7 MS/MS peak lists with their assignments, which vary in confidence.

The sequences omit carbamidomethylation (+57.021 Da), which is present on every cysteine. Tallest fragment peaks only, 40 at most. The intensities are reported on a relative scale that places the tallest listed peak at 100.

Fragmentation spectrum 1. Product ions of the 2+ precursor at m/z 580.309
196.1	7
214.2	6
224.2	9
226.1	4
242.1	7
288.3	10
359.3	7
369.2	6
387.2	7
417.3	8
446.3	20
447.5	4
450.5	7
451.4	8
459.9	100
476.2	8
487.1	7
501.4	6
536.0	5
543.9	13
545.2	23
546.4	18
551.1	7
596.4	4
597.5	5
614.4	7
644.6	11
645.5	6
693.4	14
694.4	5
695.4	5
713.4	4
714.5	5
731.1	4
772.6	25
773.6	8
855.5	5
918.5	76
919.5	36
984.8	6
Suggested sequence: unidentified

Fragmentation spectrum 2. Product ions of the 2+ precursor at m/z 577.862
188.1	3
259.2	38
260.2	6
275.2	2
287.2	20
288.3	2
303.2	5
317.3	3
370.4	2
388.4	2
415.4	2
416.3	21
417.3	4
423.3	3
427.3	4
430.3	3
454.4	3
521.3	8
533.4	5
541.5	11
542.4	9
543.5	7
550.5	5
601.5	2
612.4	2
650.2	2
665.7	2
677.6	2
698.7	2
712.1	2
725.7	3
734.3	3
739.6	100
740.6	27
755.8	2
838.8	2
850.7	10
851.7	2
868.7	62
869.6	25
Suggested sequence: [+26.0157]-IFEPVLLLGK 0.40
Peak labels:
259.2: a2
287.2: b2
317.3: y3
370.4: y7++
388.4: a3
416.3: b3
417.3: b3 isotope
430.3: y4
612.4: b5
739.6: y7
740.6: y7 isotope
850.7: y8-H2O
851.7: y8-H2O isotope
868.7: y8
869.6: y8 isotope

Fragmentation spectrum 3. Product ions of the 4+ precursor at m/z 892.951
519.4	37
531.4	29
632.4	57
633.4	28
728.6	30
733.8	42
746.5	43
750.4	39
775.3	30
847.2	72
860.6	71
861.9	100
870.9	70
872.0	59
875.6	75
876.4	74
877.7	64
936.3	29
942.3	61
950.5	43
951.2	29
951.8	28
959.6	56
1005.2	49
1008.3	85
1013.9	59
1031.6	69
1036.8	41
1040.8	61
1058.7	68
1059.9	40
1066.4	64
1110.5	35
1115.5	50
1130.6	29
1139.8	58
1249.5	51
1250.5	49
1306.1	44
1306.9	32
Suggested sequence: GPAAIQ[+0.9840]KNYSPYYNTIDDLKDQIVDLTVGNNK 0.30 or GPAAIQKN[+0.9840]YSPYYNTIDDLKDQIVDLTVGNNK 0.30 or GPAAIQKNYSPYYN[+0.9840]TIDDLKDQIVDLTVGNNK 0.15 or GPAAIQKNYSPYYNTIDDLKDQ[+0.9840]IVDLTVGNNK 0.10
The peaks do not settle the modification site.
Peak labels under the best match:
531.4: y5
632.4: y6
633.4: y6 isotope
860.6: y8
936.3: b25-H2O+++
950.5: y17++
959.6: y9
1013.9: b27+++
1031.6: b10
1115.5: y29+++
1130.6: y20-H2O++
1139.8: y20++
1249.5: b22++
1306.1: b23++

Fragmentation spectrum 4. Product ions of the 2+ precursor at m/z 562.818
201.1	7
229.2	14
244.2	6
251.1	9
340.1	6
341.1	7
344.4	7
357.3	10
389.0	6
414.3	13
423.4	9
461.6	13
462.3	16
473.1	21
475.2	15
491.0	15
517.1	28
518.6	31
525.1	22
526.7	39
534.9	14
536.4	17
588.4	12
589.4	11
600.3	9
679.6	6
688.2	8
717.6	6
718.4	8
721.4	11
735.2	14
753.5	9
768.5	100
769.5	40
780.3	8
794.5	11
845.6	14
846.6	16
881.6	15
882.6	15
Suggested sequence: [+26.0157]-AMKPWIQPK 0.65
Peak labels:
201.1: a2
229.2: b2
244.2: y2
340.1: b3-NH3
357.3: b3
753.5: b6
768.5: y6
769.5: y6 isotope
881.6: b7

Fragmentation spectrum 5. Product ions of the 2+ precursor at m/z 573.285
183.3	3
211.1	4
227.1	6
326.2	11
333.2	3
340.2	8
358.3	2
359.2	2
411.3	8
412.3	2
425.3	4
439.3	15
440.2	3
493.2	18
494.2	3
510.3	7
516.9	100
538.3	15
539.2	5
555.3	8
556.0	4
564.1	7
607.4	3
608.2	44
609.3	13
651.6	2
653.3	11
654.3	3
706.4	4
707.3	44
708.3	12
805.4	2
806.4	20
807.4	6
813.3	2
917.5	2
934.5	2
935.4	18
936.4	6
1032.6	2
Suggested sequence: LPEVVN[+0.9840]CSAR 0.99
Modifications: deamidation on N6; Elemental formula: C47H80N14O17S; Explained intensity: 86%; Bond coverage: 7 of 9
Peak labels:
183.3: a2
211.1: b2
333.2: y3
340.2: b3
411.3: a4
439.3: b4
440.2: b4 isotope
493.2: y4
494.2: y4 isotope
510.3: a5
516.9: y9++
538.3: b5
539.2: b5 isotope
608.2: y5
609.3: y5 isotope
653.3: b6
654.3: b6 isotope
707.3: y6
708.3: y6 isotope
806.4: y7
807.4: y7 isotope
813.3: b7
917.5: y8-H2O
935.4: y8
936.4: y8 isotope
1032.6: y9

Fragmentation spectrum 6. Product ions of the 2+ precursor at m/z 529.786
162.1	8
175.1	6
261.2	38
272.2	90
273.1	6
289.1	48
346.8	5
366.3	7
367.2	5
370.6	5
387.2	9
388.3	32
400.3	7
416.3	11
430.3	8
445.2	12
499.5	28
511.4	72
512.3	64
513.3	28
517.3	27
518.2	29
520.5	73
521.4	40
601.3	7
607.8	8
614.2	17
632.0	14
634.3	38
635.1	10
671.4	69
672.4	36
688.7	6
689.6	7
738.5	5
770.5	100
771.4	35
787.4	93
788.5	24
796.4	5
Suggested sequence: [+26.0157]-VYVGNLDPR 0.85
Modifications: an acetaldehyde adduct on the N-terminus; Explained intensity: 57%; Bond coverage: 6 of 8
Peak labels:
175.1: y1
261.2: a2
272.2: y2
289.1: b2
387.2: y3
388.3: b3
445.2: b4
520.5: prec-H2O++
614.2: y5
671.4: y6
770.5: y7
771.4: y7 isotope
787.4: b7
788.5: b7 isotope

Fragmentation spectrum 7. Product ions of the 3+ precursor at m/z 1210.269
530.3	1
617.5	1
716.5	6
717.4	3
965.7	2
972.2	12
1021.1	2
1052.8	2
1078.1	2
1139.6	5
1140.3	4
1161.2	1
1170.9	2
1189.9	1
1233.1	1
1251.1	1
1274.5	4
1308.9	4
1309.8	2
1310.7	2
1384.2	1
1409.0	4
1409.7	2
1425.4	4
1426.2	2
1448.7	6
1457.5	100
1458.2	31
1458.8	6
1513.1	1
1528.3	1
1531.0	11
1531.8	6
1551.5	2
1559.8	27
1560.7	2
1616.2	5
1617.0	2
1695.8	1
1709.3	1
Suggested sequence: VLWIGFPPTATQCNDEQILHNAM[+15.9949]ILFGEIER 0.90
Modifications: oxidation on M23; Elemental formula: C163H250N42O48S2; Explained intensity: 58%; Bond coverage: 7 of 30
Peak labels:
716.5: b6
717.4: b6 isotope
972.2: y25+++
1021.1: y26+++
1139.6: y29+++
1274.5: y21++
1308.9: y11
1309.8: y11 isotope
1409.0: y24++
1457.5: y25++
1531.0: y26++
1616.2: y28++

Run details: The sample material stems from Arabidopsis thaliana. The protease here was trypsin. MS instrument: LTQ Orbitrap Velos. The fragment scans are low resolution (about ±0.5 m/z).